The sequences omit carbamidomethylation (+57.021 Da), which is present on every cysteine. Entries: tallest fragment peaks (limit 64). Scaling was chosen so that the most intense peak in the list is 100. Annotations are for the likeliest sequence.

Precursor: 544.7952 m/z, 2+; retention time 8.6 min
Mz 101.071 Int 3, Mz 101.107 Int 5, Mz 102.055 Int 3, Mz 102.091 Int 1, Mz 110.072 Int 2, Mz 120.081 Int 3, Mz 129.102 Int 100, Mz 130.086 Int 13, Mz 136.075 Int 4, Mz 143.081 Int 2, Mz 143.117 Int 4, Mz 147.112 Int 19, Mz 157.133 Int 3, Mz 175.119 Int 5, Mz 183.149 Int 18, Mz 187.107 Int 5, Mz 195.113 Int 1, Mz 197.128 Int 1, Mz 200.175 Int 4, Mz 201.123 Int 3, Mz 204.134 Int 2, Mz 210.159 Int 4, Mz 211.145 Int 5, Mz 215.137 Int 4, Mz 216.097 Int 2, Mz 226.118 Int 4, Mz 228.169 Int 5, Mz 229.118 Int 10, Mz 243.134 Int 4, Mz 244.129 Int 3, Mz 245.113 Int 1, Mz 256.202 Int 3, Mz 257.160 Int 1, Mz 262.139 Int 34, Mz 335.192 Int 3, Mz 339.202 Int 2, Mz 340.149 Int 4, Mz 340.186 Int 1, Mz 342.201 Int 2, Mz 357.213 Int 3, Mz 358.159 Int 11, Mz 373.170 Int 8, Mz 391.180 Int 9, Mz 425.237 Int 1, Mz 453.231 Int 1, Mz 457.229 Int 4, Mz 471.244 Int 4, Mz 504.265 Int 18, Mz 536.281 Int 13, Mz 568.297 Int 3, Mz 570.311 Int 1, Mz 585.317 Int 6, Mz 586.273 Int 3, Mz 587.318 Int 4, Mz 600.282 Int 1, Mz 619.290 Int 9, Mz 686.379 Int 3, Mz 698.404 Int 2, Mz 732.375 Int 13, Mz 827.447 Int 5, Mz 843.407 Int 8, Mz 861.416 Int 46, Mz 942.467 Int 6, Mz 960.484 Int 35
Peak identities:
ion	m/z
a1	101.107
immonium E	102.055
y1-H2O	129.102
y1-NH3	130.086
y1	147.112
a2	200.175
internal VE-CO	201.123
b2-H2O	210.159
b2-NH3	211.145
internal EL-CO	215.137
b2	228.169
internal VE	229.118
internal EL	243.134
y2-H2O	244.129
y2-NH3	245.113
y2	262.139
b3-H2O	339.202
internal ELD-H2O	340.149
b3-NH3	340.186
internal VEL	342.201
b3	357.213
internal ELD	358.159
y3-H2O	373.170
y3	391.180
internal VELD	457.229
internal ELDL	471.244
y4	504.265
p-NH3(2+)	536.281
b5-NH3	568.297
b5	585.317
y5	619.290
b6	698.404
y6	732.375
b7	827.447
y7-H2O	843.407
y7	861.416
b8	942.467
y8	960.484
Likeliest peptide: KVELDLEDK
Probability: 99%
Formula: C47H81N11O18
Theoretical neutral mass: 1087.5761 Da
Explained intensity: 84%
Backbone bonds with an ion: 8 of 8
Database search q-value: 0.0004
Species: Dictyostelium discoideum
Order taken from the database: none

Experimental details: Organisms in this study: Dictyostelium discoideum and Salmonella enterica subsp. enterica serovar Typhimurium str. 14028S. The proteins underwent trypsin digestion. Instrument = Q Exactive; fragmentation = HCD.